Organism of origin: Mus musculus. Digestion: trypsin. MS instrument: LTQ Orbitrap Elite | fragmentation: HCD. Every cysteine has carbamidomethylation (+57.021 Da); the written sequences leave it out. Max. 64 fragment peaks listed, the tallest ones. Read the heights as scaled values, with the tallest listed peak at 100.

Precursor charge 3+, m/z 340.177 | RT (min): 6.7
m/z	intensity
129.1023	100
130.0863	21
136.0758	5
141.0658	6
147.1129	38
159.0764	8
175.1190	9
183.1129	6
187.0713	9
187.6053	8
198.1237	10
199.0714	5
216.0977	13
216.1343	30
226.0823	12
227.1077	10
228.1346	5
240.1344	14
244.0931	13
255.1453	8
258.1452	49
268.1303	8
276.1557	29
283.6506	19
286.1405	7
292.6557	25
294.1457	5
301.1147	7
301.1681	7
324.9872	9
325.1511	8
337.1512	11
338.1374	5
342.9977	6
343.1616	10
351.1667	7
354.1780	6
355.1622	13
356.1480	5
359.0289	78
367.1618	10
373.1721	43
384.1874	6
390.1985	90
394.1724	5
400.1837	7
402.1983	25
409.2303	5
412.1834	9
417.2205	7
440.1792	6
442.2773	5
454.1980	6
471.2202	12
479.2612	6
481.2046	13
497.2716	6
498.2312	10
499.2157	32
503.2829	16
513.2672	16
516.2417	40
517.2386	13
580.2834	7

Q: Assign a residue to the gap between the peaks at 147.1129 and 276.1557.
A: The difference is 129.0428, which corresponds to glutamate (E), residue mass 129.0426.

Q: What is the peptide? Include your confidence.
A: SKGENINEK (firm)

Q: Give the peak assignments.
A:
y1 147.1129
y2 276.1557
y3 390.1985
y4 503.2829
b2 216.1343
b4 402.1983
b5 516.2417
y1-18 129.1023
y1-17 130.0863
y2-18 258.1452
y3-17 373.1721
b2-18 198.1237
b3-18 255.1453
b4-18 384.1874
b5-18 498.2312
b5-17 499.2157
int. GE-28 159.0764
int. GE 187.0713
int. EN-28 216.0977
int. EN-18 226.0823
int. NI 228.1346
int. EN 244.0931
int. GEN 301.1147
int. ENIN 471.2202

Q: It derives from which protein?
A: Tudor domain-containing protein 6 (Tdrd6, P61407), residues 1689 to 1697.

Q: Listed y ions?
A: y1, y2, y3 and y4.

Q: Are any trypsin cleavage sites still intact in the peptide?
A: 1 found, after K2.

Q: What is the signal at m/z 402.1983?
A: You are looking at b4 at m/z 402.1983, which corresponds to the first 4 residues (SKGE), charge 1+.